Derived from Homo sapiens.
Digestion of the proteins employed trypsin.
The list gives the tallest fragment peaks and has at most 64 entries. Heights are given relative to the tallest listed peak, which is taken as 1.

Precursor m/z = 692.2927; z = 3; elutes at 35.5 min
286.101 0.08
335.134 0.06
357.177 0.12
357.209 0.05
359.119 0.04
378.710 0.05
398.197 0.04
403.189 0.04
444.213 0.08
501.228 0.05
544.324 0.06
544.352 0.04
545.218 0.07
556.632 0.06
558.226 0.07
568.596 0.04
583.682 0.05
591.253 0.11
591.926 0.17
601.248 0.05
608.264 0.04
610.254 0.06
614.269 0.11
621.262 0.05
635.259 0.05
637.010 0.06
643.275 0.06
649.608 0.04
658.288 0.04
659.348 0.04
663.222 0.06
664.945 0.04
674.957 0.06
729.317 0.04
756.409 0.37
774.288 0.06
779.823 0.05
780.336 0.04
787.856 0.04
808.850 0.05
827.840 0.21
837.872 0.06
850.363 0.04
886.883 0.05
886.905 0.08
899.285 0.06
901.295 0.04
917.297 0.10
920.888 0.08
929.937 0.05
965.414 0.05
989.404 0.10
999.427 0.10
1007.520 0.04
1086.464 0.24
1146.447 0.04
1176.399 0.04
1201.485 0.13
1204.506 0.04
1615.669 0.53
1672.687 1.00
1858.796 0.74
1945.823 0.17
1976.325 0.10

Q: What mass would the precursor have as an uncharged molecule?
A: By the relation M = (m/z − 1.00728) × 3, M is 2073.856 Da.

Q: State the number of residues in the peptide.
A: It has 18 residues.

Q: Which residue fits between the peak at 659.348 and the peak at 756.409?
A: The two peaks differ by 97.061; this matches proline (P), residue mass 97.053.

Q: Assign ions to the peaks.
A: {"544.324": "y4", "659.348": "y5", "756.409": "y6", "378.710": "y6^2", "999.427": "y7", "1086.464": "y8", "1201.485": "y9", "601.248": "y9^2", "779.823": "y12^2", "1615.669": "y13", "1672.687": "y14", "591.253": "y15^3", "1858.796": "y16", "1945.823": "y17", "403.189": "b4", "989.404": "b10", "827.840": "y14-18^2", "920.888": "y16-18^2", "286.101": "b3-18", "359.119": "int(GGED)"}

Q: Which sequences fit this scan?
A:
- ESSVGGEDLDSY[+79.9663]PDFLHK (confidence 0.98)